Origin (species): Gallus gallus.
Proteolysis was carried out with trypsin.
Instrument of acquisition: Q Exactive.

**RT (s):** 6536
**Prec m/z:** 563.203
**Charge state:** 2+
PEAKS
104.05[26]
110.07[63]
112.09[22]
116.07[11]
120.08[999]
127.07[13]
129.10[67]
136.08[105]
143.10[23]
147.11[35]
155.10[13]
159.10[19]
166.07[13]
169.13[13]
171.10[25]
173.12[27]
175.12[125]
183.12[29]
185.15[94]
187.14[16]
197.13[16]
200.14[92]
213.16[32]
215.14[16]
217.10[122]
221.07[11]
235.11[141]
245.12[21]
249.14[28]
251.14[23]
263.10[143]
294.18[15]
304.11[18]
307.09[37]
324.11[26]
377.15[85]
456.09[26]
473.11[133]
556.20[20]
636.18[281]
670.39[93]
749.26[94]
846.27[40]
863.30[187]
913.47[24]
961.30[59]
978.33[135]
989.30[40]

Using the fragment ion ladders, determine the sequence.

The precursor sits at m/z 563.203 with charge 2+, so the neutral mass is 1124.391 Da.

From a start of water plus a proton (19.018), the y ions read from the C-terminal end:
y1 175.12: +156.10 = R
y2 324.11: +148.99 = C(+45.99)
y3 473.11: +149.00 = C(+45.99)
y4 636.18: +163.07 = Y
y5 749.26: +113.08 = L/I
y6 863.30: +114.04 = N
y7 978.33: +115.03 = D
From the last y ion to the intact peptide (MH+): 147.07 = F

b series, N-terminal residue first, counted from a proton (1.007):
b2 263.10: +262.09 = tentatively C(+45.99) + L/I, or D + F, or M + M, order unknown
b3 377.15: +114.05 = N

The spectrum matches FDNLYC(mmts)C(mmts)R, whose calculated mass is 1124.391 Da. The mass differences alone cannot distinguish L from I.

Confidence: 0.99
Fragment matches: 112.09 imm R-NH3 | 120.08 imm F | 136.08 imm Y | 175.12 y1 | 235.11 a2 | 263.10 b2 | 307.09 y2-NH3 | 324.11 y2 | 377.15 b3 | 456.09 y3-NH3 | 473.11 y3 | 636.18 y4 | 749.26 y5 | 846.27 y6-NH3 | 863.30 y6 | 961.30 y7-NH3 | 978.33 y7